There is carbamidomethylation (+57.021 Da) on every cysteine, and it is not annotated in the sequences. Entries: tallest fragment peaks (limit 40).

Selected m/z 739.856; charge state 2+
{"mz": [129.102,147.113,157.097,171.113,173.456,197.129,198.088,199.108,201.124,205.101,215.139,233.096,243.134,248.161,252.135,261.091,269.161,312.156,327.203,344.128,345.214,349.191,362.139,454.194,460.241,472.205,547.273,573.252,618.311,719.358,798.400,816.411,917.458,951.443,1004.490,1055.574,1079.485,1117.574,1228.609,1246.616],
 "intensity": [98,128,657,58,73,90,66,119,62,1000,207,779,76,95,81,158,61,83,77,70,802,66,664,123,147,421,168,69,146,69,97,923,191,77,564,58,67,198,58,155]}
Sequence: TMEISTPTASDPTK
Confidence: confident
Formula: C61H103N15O25S
Theoretical neutral mass: 1477.6970 Da
Matched intensity: 83%
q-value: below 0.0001
Species: Fusobacterium nucleatum
Stretches of unproven order: T1-M2
Fragment ions:
129.102 y1-H2O
147.113 y1
171.113 internal TP-CO
199.108 internal TP
201.124 internal IS
205.101 a2
215.139 internal EI-CO
233.096 b2
243.134 internal EI
248.161 y2
261.091 internal ME
327.203 y3-H2O
344.128 b3-H2O
345.214 y3
362.139 b3
460.241 y4
472.205 internal PTASD
547.273 y5
618.311 y6
719.358 y7
798.400 y8-H2O
816.411 y8
917.458 y9
1004.490 y10
1117.574 y11
1228.609 y12-H2O
1246.616 y12

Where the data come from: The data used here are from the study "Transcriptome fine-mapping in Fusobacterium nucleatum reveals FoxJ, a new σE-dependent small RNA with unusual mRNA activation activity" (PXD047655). Sample origin: Fusobacterium nucleatum subsp. nucleatum ATCC 23726. Conditions of this sample: strain: ATCC 23726; material: cells; genome: NZ_CP028109.1. Proteins were subjected to digestion with trypsin. Note that the data were acquired on Orbitrap Fusion with HCD fragmentation.